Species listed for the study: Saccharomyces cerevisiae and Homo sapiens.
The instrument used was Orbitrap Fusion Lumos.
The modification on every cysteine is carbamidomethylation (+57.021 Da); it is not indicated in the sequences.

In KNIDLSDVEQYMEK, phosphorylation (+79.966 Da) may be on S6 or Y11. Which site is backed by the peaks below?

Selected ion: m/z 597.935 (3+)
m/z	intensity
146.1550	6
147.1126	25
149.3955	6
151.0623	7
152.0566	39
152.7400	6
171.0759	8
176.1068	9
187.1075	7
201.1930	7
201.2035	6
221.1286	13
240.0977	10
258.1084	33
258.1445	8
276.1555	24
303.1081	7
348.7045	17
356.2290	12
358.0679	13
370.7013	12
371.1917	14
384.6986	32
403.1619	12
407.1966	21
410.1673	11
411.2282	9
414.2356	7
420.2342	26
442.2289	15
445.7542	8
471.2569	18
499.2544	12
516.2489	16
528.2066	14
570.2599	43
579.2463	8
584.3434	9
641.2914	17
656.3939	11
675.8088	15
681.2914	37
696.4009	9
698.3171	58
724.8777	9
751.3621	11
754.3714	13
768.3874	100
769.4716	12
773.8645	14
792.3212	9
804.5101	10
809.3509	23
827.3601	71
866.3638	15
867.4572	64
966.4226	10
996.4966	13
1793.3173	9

When tested against y4 at 570.2599, y5 at 698.3171 and y6 at 827.3601, the placement at S6 holds and the placement at Y11 does not. The modified residue is S6: KNIDLS(+79.97)DVEQYMEK.

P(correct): 99%
Ions assigned: y1 (147.1126), internal-EQ-H2O (240.0977), internal-EQ (258.1084), y2-H2O (258.1445), y2 (276.1555), b3 (356.2290), b7-H3PO4²⁺ (384.6986), y3 (407.1966), b4 (471.2569), y4 (570.2599), b5 (584.3434), y5-NH3 (681.2914), y5 (698.3171), b7-H3PO4 (768.3874), y6-H2O (809.3509), y6 (827.3601), b7 (866.3638), b8-H3PO4 (867.4572), b9-H3PO4 (996.4966)